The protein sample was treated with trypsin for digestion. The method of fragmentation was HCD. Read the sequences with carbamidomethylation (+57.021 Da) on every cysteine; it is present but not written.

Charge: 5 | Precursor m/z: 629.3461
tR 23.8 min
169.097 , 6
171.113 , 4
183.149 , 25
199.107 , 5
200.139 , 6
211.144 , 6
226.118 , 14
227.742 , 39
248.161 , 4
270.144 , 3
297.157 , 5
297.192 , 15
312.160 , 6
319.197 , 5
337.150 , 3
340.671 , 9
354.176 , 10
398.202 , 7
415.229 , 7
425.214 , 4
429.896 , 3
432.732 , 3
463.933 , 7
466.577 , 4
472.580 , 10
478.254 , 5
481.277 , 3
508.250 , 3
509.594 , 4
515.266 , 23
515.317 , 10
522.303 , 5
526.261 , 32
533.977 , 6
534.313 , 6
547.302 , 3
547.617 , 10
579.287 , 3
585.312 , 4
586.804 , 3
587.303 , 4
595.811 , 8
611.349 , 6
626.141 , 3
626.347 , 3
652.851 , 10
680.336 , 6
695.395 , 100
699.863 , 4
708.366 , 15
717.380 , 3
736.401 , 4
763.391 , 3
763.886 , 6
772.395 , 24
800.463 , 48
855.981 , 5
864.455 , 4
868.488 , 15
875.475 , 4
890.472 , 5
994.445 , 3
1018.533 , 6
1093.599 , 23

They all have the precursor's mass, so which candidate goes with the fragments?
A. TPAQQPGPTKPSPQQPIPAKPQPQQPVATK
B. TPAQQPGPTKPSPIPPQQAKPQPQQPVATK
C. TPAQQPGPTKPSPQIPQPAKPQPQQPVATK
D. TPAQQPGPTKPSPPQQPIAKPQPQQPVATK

A, sequence TPAQQPGPTKPSPQQPIPAKPQPQQPVATK. How many b and y ions match? 19 for A, 13 for B, 16 for C and 13 for D.

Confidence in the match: 0.99
Interpreted peaks:
169.097	int(PA)
171.113	a2
183.149	int(PI-28)
199.107	b2
200.139	int(AK)
211.144	int(PI)
226.118	int(QP)
248.161	y2
270.144	b3
297.157	int(PAQ)
297.192	int(PAK)
319.197	y3
354.176	int(QQP)
398.202	b4
425.214	int(PAQQ)
463.933	y13^3
481.277	int(PGPTK)
508.250	b5-18
515.317	y5
522.303	int(PAKPQ)
526.261	b5
533.977	y15^3
534.313	y15^3 isotope
547.302	y10^2
579.287	int(PQPQQ)
586.804	b12-18^2
587.303	b12-17^2
595.811	b12^2
611.349	y11^2
626.347	y6-17
680.336	b7
695.395	y13^2
708.366	b14^2
763.391	b15-18^2
763.886	b15-17^2
772.395	b15^2
800.463	y15^2
855.981	y16-17^2
868.488	y8
1093.599	y10